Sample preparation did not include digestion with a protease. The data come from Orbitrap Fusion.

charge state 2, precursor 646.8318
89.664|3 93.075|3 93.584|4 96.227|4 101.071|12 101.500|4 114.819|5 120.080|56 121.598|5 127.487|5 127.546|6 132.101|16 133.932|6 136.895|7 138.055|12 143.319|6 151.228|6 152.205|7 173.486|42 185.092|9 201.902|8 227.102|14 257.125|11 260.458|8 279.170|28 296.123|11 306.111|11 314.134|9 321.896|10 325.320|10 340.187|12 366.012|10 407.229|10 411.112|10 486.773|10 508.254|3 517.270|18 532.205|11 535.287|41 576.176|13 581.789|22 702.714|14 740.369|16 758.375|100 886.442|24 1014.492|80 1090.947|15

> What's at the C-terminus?
That is leucine or isoleucine (L/I).

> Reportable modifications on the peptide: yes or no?
Yes, specifically oxidation on M2.

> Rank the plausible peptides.
AM(ox)SPELIQQFL (99%)

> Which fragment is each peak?
101.071 immonium Q
120.080 immonium F
132.101 y1
185.092 internal-SP
227.102 internal-PE
257.125 internal-QQ
279.170 y2
296.123 internal-SPE-H2O
306.111 b3
314.134 internal-SPE
340.187 internal-PEL
407.229 y3
532.205 b5
535.287 y4
740.369 b7-H2O
758.375 b7
1014.492 b9

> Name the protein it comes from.
Importin-9 (IPO9, Q96P70), residues 508 to 518.

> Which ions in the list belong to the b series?
b3, b5, b7 and b9.